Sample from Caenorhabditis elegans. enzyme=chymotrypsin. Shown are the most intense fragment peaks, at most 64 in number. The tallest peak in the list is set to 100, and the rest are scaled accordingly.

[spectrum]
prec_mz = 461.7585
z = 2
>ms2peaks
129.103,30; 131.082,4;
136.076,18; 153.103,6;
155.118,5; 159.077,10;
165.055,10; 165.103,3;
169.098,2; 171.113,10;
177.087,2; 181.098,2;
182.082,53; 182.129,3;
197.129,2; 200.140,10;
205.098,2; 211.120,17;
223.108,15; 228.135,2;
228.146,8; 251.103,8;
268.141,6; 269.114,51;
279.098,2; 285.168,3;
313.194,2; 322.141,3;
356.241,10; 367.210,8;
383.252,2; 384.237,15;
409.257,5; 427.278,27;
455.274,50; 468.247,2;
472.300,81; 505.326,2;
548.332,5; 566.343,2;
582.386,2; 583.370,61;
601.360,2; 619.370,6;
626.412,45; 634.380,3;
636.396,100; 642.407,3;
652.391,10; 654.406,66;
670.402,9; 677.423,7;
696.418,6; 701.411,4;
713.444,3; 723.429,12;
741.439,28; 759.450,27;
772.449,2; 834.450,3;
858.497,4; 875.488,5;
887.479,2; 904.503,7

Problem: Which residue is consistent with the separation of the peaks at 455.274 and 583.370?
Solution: Delta = 128.096; match: lysine (K) (residue mass 128.095).

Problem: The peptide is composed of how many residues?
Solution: A total of 9 residues.

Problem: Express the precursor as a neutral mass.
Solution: 921.502 Da, which is the difference m/z − 1.00728 multiplied by 2.

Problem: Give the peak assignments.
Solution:
- b7-H2O, 636.396
- b7, 654.406
- b6, 583.370
- y1, 182.082
- y2, 269.114
- b5, 455.274
- a7, 626.412
- b8, 741.439
- a5, 427.278
- imm(Y), 136.076
- b2-NH3, 211.120
- b4, 384.237
- b8-H2O, 723.429
- a4, 356.241
- int(AK), 200.140
- int(VA), 171.113
- int(AS), 159.077
- y2-H2O, 251.103
- b4-NH3, 367.210
- b2, 228.146
- b3-NH3, 268.141
- int(AS-CO), 131.082
- y3-H2O, 322.141
- a8, 713.444
- b3, 285.168
- y8-NH3, 834.450
- b6-NH3, 566.343
- y4, 468.247
- int(GVA), 228.135

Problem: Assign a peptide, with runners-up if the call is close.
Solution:
- ARGVAKASY - 99%

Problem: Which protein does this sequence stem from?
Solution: Probable citrate synthase, mitochondrial (cts-1, P34575), residues 188 to 196.

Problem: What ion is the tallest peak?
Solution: That's b7-H2O at m/z 636.396, in other words the first 7 residues (ARGVAKA), charge 1+ after loss of water.

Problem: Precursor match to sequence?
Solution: Since the calculated m/z is 461.7589, the error works out to -0.8 ppm.